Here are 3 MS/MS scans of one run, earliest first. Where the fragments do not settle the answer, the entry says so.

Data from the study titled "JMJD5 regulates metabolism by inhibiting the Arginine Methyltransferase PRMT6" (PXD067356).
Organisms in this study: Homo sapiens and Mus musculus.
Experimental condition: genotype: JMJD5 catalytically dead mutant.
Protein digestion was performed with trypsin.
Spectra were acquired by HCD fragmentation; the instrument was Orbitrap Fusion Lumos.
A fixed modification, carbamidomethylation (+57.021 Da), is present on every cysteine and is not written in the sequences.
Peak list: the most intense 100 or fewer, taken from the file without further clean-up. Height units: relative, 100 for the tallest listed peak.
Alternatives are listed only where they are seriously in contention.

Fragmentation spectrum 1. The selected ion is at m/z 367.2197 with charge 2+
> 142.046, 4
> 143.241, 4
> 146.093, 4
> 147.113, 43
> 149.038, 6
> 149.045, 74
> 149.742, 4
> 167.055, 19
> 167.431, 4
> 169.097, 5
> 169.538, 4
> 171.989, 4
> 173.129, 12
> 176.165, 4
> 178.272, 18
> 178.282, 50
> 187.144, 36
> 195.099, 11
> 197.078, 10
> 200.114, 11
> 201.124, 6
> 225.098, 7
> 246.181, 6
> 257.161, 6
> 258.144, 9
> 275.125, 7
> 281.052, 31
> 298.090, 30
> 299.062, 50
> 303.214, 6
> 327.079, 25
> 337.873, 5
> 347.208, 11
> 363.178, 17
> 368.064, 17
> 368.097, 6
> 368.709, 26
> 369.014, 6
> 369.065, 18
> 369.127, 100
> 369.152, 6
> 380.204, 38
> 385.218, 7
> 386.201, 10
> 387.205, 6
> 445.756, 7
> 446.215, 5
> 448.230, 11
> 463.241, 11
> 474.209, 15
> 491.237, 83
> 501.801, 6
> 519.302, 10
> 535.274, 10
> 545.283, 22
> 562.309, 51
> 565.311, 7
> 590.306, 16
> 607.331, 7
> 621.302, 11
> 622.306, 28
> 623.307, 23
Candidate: unknown
Measured neutral mass: 732.425 Da

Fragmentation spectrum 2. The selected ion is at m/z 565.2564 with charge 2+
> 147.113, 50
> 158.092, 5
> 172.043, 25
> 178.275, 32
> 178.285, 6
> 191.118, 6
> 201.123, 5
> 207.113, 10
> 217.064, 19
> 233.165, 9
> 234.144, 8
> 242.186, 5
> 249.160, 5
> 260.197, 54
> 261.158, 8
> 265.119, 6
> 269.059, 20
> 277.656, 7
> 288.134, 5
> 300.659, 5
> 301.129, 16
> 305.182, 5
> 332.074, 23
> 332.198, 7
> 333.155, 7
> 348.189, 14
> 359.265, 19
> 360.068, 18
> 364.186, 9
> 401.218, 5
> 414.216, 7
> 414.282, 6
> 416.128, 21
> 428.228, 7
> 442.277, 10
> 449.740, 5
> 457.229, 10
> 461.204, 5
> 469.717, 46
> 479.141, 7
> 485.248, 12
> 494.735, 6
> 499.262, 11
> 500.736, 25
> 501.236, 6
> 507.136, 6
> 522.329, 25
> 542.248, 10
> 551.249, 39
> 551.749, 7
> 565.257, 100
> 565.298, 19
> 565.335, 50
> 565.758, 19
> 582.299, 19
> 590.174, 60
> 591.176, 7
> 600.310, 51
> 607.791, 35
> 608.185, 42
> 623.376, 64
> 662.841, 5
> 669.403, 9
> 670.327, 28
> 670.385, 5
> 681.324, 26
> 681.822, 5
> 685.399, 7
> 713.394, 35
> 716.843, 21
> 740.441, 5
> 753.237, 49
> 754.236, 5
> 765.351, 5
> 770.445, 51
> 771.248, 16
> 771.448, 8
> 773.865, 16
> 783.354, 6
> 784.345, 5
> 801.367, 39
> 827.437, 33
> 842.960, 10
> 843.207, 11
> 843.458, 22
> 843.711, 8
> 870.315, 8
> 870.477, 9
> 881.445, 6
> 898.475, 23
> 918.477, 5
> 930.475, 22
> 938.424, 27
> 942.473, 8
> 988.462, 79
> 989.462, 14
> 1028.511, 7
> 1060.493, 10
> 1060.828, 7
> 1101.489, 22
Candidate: no confident match
Measured neutral mass: 1128.498 Da

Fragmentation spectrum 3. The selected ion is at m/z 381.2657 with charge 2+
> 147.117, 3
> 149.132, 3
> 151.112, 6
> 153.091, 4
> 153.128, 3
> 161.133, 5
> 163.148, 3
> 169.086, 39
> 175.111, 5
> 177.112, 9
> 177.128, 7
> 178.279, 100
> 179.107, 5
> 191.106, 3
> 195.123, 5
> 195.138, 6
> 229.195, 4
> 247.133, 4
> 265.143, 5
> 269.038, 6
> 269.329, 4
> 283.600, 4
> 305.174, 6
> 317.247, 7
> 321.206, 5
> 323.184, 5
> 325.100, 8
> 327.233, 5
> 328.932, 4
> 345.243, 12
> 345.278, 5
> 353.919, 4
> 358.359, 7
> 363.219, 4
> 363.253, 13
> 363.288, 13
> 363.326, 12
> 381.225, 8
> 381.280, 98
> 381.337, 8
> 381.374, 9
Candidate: unknown
Measured neutral mass: 760.517 Da